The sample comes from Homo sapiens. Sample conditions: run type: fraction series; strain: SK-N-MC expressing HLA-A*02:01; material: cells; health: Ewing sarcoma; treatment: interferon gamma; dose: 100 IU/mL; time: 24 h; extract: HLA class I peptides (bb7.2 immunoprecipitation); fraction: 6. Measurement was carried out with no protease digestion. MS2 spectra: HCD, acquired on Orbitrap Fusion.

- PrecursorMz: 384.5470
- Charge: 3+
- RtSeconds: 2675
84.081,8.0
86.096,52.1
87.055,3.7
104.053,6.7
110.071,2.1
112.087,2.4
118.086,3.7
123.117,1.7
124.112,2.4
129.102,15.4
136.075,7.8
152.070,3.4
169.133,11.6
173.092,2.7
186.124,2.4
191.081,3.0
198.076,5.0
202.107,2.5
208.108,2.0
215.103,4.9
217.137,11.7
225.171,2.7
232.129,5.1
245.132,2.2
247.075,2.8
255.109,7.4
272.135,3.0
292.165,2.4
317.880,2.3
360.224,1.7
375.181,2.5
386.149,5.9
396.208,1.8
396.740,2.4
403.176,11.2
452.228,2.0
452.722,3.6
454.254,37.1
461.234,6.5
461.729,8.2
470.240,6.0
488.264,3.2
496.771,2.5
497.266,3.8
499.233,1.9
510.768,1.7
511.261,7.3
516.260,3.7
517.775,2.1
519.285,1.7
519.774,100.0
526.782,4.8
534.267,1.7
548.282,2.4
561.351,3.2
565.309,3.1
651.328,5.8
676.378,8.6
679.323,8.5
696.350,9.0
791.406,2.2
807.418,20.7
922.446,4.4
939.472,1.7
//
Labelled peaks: {"84.08": "imm. K-NH3", "86.10": "imm. L/I", "87.06": "imm. N", "104.05": "imm. M", "112.09": "imm. R-NH3", "118.09": "y_1", "136.08": "imm. Y", "215.10": "y_2-NH3", "217.14": "a_2", "232.13": "y_2", "245.13": "b_2", "247.08": "internal MD", "272.14": "internal DR", "292.17": "internal YK", "360.22": "y_3", "396.74": "y_6 2+", "403.18": "internal MDR", "454.25": "y_7 2+", "488.26": "a_4", "499.23": "b_4-NH3", "510.77": "y_8-H2O 2+", "511.26": "y_8-NH3 2+", "516.26": "b_4", "517.78": "b_8 2+", "519.77": "y_8 2+", "548.28": "internal DRIY", "561.35": "internal RIYK"}
Match: IMDRIYKNV (prob. 99%)
PTMs: none
Formula: C51H86N14O14S
Calculated monoisotopic mass: 1150.6169 Da
Mass error: +2.0 ppm
Backbone bonds with an ion: 7 of 8
Observed mass: 1150.619 Da
Residues the ladder does not order: I5-Y6